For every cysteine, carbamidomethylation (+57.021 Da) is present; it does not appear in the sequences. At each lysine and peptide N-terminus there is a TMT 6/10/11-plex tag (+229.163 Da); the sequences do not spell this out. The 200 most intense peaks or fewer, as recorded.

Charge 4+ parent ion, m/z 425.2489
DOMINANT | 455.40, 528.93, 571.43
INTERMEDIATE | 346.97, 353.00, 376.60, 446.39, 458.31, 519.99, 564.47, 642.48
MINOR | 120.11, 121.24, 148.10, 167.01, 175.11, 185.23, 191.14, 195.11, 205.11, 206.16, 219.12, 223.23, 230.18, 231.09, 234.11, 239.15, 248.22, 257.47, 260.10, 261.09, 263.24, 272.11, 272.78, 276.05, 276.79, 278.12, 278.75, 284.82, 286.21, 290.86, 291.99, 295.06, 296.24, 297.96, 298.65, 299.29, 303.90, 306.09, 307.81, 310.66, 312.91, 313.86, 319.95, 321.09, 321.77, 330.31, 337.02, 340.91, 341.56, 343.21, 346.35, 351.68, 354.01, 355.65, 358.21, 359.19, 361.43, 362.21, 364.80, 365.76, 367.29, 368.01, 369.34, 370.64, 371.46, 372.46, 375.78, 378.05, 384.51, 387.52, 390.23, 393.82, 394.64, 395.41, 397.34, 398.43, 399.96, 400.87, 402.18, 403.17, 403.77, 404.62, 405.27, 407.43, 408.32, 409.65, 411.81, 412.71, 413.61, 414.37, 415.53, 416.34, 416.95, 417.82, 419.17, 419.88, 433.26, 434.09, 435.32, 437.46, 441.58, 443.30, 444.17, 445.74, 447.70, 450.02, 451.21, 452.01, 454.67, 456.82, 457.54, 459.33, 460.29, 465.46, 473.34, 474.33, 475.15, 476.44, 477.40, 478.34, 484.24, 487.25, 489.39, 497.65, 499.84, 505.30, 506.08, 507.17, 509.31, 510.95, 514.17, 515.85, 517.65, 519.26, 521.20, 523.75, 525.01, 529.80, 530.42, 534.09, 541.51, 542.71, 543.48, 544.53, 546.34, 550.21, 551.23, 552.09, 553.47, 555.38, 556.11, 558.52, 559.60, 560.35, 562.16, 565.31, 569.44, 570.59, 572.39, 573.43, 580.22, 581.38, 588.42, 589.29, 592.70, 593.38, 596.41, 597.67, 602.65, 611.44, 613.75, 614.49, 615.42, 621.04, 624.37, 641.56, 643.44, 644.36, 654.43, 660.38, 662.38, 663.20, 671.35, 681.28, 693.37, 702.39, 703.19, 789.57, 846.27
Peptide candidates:
1. LDIAFGTHHTK: 99%
Molecular formula: C72[13C]8H126N18[15N]2O20; Share of listed intensity explained: 84%; Bonds covered: 4 of 10; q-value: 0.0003; Protein's organism: Homo sapiens; Neutral mass: 1696.966 Da; Order not fixed by the main ion series: L1-D2, G6-K11
Identified fragments: 321.77 (b4++); 346.97 (y7-H2O+++); 353.00 (y7+++); 376.60 (y8+++ or y4++); 395.41 (b5++); 414.37 (y9+++); 446.39 (y6-H2O++); 455.40 (y6++); 458.31 (b2+); 459.33 (b2+ iso1); 519.99 (y7-H2O++); 528.93 (y7++); 564.47 (y8++); 571.43 (b3+); 572.39 (b3+ iso1); 642.48 (b4+); 643.44 (b4+ iso1)

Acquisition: The sample material stems from Homo sapiens. Sample conditions: run type: fraction series; strain: Jurkat; material: cells; health: T-cell acute lymphoblastic leukemia cell line; time: 4 hours; tmt channels: vehicle (DMSO) x3, ALV1 1 µM, ALV2 1 µM; fraction: 22. Digest: trypsin. Precursors were fragmented using CID; instrument: Orbitrap Fusion Lumos. MS2 resolution: low (0.5 m/z tolerance).